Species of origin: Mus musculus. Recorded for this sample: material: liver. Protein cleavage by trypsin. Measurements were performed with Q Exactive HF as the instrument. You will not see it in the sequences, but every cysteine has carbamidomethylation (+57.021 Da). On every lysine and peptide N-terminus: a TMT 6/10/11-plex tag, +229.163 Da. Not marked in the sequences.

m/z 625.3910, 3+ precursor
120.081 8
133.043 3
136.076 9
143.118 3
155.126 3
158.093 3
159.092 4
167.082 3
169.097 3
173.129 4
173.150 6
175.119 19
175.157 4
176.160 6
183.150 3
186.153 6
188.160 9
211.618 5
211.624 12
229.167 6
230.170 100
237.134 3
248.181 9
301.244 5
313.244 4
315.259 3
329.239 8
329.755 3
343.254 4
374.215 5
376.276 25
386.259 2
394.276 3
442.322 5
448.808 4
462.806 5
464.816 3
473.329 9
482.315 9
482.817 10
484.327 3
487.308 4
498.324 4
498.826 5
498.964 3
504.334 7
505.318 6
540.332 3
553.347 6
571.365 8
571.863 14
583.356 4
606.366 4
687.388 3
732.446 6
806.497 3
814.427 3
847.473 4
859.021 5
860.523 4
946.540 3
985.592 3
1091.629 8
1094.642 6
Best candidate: VLEKVDVEQK, very strong, 99%
PTMs: only the fixed ones; Calculated monoisotopic mass: 1873.1493 Da; Matched intensity: 43%; Taxon: Mus musculus; Neutral mass: 1873.151 Da; Order not shown by the fragments: V7-E8
Labelled peaks:
- 230.17: intact tag
- 301.24: a1
- 329.24: b1
- 376.28: y1
- 442.32: b2
- 464.82: b4++
- 487.31: y2-NH3
- 504.33: y2
- 571.37: b3
- 571.86: b6++
- 732.45: y4
- 847.47: y5
- 946.54: y6